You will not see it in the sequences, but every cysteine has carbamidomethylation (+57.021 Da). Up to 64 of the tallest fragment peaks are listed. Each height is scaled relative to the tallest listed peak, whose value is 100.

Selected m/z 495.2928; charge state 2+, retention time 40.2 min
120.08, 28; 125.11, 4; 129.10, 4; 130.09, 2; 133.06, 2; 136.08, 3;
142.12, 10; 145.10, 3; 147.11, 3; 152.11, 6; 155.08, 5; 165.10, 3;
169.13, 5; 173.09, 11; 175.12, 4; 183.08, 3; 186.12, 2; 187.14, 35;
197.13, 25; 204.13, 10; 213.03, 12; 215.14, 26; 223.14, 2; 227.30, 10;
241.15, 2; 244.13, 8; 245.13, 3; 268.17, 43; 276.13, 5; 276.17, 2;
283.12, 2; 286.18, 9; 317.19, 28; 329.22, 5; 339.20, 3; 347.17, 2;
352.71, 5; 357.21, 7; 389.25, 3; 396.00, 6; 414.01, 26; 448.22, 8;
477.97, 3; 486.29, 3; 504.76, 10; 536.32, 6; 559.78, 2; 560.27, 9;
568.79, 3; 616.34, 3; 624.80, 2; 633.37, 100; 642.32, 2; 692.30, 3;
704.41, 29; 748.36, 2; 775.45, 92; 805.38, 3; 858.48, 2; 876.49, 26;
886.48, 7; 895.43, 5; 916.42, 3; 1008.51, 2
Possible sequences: {"LTAAPFITR": "confident, 99%"}
Molecular formula: C46H76N12O12; Explained intensity: 73%; Bonds covered: 8 of 8; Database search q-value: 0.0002; Taxon: Homo sapiens; Neutral mass: 988.571 Da
Peak annotations:
120.08, 28 "immonium F"; 125.11, 4 "unassigned"; 129.10, 4 "unassigned"; 130.09, 2 "unassigned"; 133.06, 2 "unassigned"; 136.08, 3 "unassigned";
142.12, 10 "unassigned"; 145.10, 3 "internal-TA-CO"; 147.11, 3 "unassigned"; 152.11, 6 "unassigned"; 155.08, 5 "internal-TA-H2O"; 165.10, 3 "unassigned";
169.13, 5 "unassigned"; 173.09, 11 "internal-TA"; 175.12, 4 "y1"; 183.08, 3 "unassigned"; 186.12, 2 "unassigned"; 187.14, 35 "a2";
197.13, 25 "b2-H2O"; 204.13, 10 "unassigned"; 213.03, 12 "unassigned"; 215.14, 26 "b2"; 223.14, 2 "unassigned"; 227.30, 10 "unassigned";
241.15, 2 "unassigned"; 244.13, 8 "internal-TAA"; 245.13, 3 "internal-PF"; 268.17, 43 "b3-H2O"; 276.13, 5 "unassigned"; 276.17, 2 "y2";
283.12, 2 "unassigned"; 286.18, 9 "b3"; 317.19, 28 "y5 2+"; 329.22, 5 "a4"; 339.20, 3 "b4-H2O"; 347.17, 2 "unassigned";
352.71, 5 "y6 2+"; 357.21, 7 "b4"; 389.25, 3 "y3"; 396.00, 6 "unassigned"; 414.01, 26 "unassigned"; 448.22, 8 "unassigned";
477.97, 3 "unassigned"; 486.29, 3 "precursor-H2O 2+"; 504.76, 10 "unassigned"; 536.32, 6 "y4"; 559.78, 2 "unassigned"; 560.27, 9 "unassigned";
568.79, 3 "unassigned"; 616.34, 3 "y5-NH3"; 624.80, 2 "unassigned"; 633.37, 100 "y5"; 642.32, 2 "unassigned"; 692.30, 3 "unassigned";
704.41, 29 "y6"; 748.36, 2 "unassigned"; 775.45, 92 "y7"; 805.38, 3 "unassigned"; 858.48, 2 "y8-H2O"; 876.49, 26 "y8";
886.48, 7 "unassigned"; 895.43, 5 "unassigned"; 916.42, 3 "unassigned"; 1008.51, 2 "unassigned"

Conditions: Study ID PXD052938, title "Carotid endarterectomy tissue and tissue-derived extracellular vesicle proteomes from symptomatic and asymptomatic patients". The origin of the sample is Homo sapiens. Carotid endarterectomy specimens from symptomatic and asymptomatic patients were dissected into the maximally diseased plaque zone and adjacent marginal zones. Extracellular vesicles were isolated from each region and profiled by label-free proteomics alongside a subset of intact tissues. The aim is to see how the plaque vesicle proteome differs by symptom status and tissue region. Digestion: trypsin. The spectra come from Orbitrap Exploris 480, and fragmentation was by HCD.